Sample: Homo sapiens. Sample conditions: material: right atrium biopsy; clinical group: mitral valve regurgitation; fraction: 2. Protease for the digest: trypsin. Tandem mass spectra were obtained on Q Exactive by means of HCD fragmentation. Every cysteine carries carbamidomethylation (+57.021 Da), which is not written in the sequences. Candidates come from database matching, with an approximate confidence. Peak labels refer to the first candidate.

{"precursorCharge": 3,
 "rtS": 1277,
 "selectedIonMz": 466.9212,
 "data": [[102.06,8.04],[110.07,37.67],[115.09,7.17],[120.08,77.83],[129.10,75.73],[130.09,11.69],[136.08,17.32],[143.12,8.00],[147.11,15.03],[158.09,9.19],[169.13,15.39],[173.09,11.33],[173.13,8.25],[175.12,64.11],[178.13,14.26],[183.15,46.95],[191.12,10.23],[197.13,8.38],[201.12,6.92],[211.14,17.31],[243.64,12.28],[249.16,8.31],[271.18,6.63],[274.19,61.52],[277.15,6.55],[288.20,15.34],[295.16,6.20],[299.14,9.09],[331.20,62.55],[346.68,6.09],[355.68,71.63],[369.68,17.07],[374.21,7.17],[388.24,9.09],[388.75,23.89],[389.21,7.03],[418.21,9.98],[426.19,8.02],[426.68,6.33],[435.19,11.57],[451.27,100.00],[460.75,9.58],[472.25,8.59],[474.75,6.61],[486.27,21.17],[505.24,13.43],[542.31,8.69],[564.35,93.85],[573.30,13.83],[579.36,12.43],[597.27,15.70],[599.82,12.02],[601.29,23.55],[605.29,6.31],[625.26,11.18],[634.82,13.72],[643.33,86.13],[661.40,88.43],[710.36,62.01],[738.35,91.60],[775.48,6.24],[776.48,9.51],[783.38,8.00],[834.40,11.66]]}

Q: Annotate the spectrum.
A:
* 102.06 = Imm-E
* 110.07 = Imm-H
* 136.08 = Imm-Y
* 158.09 = y1-NH3
* 173.13 = a2
* 175.12 = y1
* 183.15 = int. PL-CO
* 201.12 = b2
* 211.14 = int. PL
* 249.16 = int. LY-CO
* 271.18 = y2-NH3
* 277.15 = int. LY
* 288.20 = y2
* 331.20 = y5^2
* 369.68 = b6^2
* 374.21 = int. PLY
* 418.21 = b7^2
* 451.27 = y3
* 472.25 = b4
* 474.75 = b8^2
* 542.31 = y8^2
* 564.35 = y4
* 573.30 = a5
* 599.82 = y9^2
* 601.29 = b5
* 634.82 = y10-NH3^2
* 643.33 = y10^2
* 661.40 = y5
* 710.36 = a6
* 738.35 = b6

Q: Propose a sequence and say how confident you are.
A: LSDREHPLYLR (high, 99%)

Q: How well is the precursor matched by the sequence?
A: m/z calculated: 466.9211. Resulting error: +0.2 ppm.

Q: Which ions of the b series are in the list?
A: b2, b4, b5, b6, b7 and b8.

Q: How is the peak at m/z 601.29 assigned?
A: The signal at m/z 601.29 is annotated b5: the first 5 residues (LSDRE), charge 1+.

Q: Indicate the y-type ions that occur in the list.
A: y1, y2, y3, y4, y5, y8, y9 and y10.